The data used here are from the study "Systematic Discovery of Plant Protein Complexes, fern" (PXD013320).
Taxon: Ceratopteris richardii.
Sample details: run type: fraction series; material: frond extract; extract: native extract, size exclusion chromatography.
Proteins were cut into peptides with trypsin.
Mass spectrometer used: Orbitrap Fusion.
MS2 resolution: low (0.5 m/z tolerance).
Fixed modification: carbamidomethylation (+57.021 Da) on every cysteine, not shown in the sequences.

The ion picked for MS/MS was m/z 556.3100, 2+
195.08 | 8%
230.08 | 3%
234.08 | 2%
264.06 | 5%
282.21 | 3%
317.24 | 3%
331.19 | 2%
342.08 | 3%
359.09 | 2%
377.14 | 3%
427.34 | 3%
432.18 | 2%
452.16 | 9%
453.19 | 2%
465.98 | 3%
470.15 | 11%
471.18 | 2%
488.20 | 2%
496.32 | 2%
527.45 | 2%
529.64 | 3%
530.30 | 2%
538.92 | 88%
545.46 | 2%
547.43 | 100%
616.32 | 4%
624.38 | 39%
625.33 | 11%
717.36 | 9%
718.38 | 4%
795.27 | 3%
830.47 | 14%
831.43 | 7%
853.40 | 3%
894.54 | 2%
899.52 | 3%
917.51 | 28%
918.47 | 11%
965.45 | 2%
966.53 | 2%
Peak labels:
  317.24 y3 +VAK
  432.18 y4 +D
  616.32 y6 +AL
  717.36 y7 +T
  830.47 y8 +L
  917.51 y9 +S
  195.08 b2 +GH
  282.21 b3 +S
  496.32 b5 +LT
  795.27 b8 +ALD
  894.54 b9 +V
  965.45 b10 +A
  899.52 y9-H2O
  264.06 b3-H2O
  377.14 b4-H2O
  547.43 p-H2O^2
  718.38 y7 13C
  831.43 y8 13C
  918.47 y9 13C
  966.53 b10 13C
Candidates, best first:
#1 GHSLTALDVAK [confident]
Molecular formula: C48H82N14O16; Explained intensity: 53%; Bonds covered: 8 of 10; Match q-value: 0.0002; Protein match: Uncharacterized protein (KP509_17G054700, A0A8T2SXY6); Organism: Ceratopteris richardii; Neutral mass: 1110.605 Da; Stretches of unproven order: G1-H2, A6-L7